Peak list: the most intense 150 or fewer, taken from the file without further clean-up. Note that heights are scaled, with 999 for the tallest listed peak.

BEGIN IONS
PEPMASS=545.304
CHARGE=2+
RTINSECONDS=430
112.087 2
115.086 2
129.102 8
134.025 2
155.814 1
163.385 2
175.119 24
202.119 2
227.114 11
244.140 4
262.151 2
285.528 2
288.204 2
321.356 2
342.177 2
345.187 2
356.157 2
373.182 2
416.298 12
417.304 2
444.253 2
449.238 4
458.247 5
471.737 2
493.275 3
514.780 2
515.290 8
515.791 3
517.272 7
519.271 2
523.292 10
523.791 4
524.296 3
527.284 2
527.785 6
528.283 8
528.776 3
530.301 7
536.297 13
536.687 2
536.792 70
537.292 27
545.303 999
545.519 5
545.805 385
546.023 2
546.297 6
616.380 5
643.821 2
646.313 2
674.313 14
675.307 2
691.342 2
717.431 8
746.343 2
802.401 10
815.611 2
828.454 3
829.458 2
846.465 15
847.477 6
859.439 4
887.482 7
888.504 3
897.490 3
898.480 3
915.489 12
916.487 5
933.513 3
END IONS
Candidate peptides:
1. SRETAEKIR - 99%
Calculated monoisotopic mass: 1088.5938 Da
Backbone bonds with an ion: 6 of 8
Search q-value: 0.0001
Species: Akkermansia muciniphila
Peak labels: R-NH3 immonium 112.087 | y1 175.119 | b2-NH3 227.114 | b2 244.140 | y2 288.204 | a3 345.187 | b3-NH3 356.157 | b3 373.182 | y3 416.298 | y3+i 417.304 | b8-H2O^2 449.238 | b8^2 458.247 | y8-NH3^2 493.275 | precursor-H2O^2 536.297 | precursor-NH3^2 536.792 | precursor-NH3^2+i 537.292 | precursor^2 545.303 | precursor^2+i 545.805 | y5 616.380 | a6 646.313 | b6 674.313 | y6 717.431 | b7 802.401 | y7-H2O 828.454 | y7-H2O+i 829.458 | y7 846.465 | b8-H2O 897.490 | b8 915.489 | b8+i 916.487

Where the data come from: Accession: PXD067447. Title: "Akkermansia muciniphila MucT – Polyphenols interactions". The biological material was derived from Akkermansia muciniphila ATCC BAA-835. Conditions of this sample: strain: MucT (ATCC BAA-835); material: cells; medium: basal medium; treatment: vehicle control; time: 21 h. Peptides were produced with trypsin as the protease. The instrument in this experiment was Orbitrap Exploris 480; ions were fragmented by HCD.